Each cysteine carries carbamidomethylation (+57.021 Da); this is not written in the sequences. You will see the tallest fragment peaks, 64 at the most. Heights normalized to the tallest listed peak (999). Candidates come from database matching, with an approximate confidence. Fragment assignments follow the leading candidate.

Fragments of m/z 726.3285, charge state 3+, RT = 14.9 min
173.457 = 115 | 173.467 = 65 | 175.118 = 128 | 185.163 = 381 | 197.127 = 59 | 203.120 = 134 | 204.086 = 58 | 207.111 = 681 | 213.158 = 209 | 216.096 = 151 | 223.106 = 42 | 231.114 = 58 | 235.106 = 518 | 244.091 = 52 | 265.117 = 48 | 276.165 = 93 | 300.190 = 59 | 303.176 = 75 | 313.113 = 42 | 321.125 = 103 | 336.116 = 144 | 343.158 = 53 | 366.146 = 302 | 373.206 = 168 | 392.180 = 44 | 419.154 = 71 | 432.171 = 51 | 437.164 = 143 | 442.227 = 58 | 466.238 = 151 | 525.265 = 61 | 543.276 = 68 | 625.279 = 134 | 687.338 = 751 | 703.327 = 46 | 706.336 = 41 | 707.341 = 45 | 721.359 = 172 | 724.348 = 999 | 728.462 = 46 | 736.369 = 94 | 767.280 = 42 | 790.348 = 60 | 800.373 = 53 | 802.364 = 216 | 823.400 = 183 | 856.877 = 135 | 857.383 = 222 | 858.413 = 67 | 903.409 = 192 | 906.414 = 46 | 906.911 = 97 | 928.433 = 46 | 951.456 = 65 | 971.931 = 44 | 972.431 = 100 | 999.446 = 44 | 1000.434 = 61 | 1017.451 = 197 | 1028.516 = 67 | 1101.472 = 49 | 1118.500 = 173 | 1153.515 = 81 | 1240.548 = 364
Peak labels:
373.206  y3 +PEK
721.359  y6 +PNH
858.413  y7 +H
1028.516  y9 +AV
856.877  y15^2+
906.414  y16^2+ +V
971.931  y17^2+ +M
235.106  b2 +SF
366.146  b3 +M
724.348  y13-H2O^2+
207.111  a2
857.383  y15^2+ isotope
906.911  y16^2+ isotope
972.431  y17^2+ isotope
Call: SFMVSCDNAHAVHPNHPEK - probable, 90%
PTMs: only the fixed ones
Calculated monoisotopic mass: 2175.9578 Da
Error: +2.7 ppm
Bond coverage: 7 of 18
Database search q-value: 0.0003
Precursor neutral mass: 2175.964 Da
Order not fixed by the main ion series: S1-F2, S5-H10, A11-V12, P14-H16, P17-K19

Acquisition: Benchmarking of proteomic stable isotope probing: peptides from E. coli grown with defined 13C enrichment (2%, 5%, 50%) were spiked into mouse fecal microbiome peptides at 10:1 or 100:1 ratios, in triplicate. The aim was to assess detection and atom% quantification of labeled peptides in a complex community background. Protease for the digest: trypsin. How were the spectra acquired? On Orbitrap Fusion, using HCD.